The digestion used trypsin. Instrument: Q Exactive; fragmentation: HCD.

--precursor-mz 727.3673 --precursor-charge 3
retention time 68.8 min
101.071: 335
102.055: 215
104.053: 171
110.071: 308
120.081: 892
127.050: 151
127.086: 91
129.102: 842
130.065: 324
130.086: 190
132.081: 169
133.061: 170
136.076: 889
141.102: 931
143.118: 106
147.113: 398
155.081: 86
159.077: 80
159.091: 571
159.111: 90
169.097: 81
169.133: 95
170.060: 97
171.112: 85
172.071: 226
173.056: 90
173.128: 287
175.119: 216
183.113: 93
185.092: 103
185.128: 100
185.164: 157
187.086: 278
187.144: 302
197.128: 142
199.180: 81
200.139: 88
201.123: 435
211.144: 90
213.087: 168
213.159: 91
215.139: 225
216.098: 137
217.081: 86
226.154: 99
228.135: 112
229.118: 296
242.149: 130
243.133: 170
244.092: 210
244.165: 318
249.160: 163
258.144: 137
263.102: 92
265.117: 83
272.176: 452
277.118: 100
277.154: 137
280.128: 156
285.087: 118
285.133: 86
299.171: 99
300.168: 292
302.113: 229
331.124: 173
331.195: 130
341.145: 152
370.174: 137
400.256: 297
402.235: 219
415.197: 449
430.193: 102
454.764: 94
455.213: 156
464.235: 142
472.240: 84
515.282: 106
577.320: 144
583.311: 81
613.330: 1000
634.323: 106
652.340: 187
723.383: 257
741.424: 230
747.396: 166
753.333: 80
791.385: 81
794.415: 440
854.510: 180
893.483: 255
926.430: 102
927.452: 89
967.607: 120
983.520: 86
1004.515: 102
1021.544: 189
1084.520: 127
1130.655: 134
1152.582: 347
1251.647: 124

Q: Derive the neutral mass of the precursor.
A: Take the m/z, subtract 1.00728, multiply what remains by 3, and you get 2179.080 Da.

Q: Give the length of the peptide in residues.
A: A total of 20 residues.

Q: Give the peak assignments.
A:
- 101.071: immonium Q
- 104.053: immonium M
- 110.071: immonium H
- 129.102: y1-H2O
- 130.086: y1-NH3
- 147.113: y1
- 159.091: immonium W
- 242.149: int. VAA
- 258.144: y5 2+
- 272.176: a2
- 299.171: int. QVA
- 300.168: b2
- 331.124: int. SDQ
- 400.256: y4
- 415.197: b3
- 430.193: int. SDQV
- 515.282: y5
- 652.340: y6
- 723.383: y7
- 791.385: y15 2+
- 794.415: y8
- 893.483: y9
- 1004.515: y10-NH3
- 1021.544: y10
- 1152.582: y11
- 1251.647: y12

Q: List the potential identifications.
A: LWDLASDQVMQVAAHDGPVK
Confidence in the match: 98%

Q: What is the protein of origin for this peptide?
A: Protein Rae1 (Rae1, Q9W2E7), residues 94 to 113.

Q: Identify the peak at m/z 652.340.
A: m/z 652.340 is assigned as y6, that is, the last 6 residues (HDGPVK), charge 1+.

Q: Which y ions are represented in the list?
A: y1, y4, y5, y6, y7, y8, y9, y10, y11, y12 and y15.